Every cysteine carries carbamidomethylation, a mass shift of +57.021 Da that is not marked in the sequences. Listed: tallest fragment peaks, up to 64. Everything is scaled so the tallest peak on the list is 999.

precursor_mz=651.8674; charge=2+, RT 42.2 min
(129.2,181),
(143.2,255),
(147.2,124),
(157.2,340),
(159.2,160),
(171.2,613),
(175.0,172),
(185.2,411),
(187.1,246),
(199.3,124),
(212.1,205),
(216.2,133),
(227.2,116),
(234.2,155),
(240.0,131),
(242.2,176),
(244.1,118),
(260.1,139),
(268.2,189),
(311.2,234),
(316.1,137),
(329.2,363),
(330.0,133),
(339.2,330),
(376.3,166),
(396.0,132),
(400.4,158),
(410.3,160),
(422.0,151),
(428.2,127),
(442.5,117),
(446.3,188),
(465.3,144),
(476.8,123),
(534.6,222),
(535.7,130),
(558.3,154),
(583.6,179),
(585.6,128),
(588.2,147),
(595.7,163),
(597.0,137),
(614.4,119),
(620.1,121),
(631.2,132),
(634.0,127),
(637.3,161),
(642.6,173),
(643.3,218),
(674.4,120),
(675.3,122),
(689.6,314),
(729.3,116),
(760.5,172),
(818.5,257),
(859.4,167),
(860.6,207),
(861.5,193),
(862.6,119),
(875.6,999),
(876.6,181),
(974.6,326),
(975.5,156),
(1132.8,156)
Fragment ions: [(147.2, "y1"), (234.2, "y2"), (446.3, "y4"), (689.6, "y7"), (818.5, "y8"), (875.6, "y9"), (974.6, "y10"), (1132.8, "y12"), (171.2, "b2"), (242.2, "b3"), (329.2, "b4"), (428.2, "b5"), (614.4, "b7"), (129.2, "y1-H2O"), (216.2, "y2-H2O"), (311.2, "b4-H2O"), (410.3, "b5-H2O"), (143.2, "a2"), (400.4, "a5"), (876.6, "y9 iso1"), (975.5, "y10 iso1")]
Sequences that fit:
1. VAASVGEGSVVISK [99%]
PTMs: none; Backbone bonds with an ion: 9 of 13; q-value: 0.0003

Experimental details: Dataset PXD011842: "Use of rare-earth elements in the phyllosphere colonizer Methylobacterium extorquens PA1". Sample origin: Methylorubrum extorquens PA1. The sample: strain: PA1; material: bacterial cells. The protein sample was treated with trypsin for digestion. The spectra come from Orbitrap Fusion, and fragmentation was by HCD. MS2 resolution: low (0.5 m/z tolerance).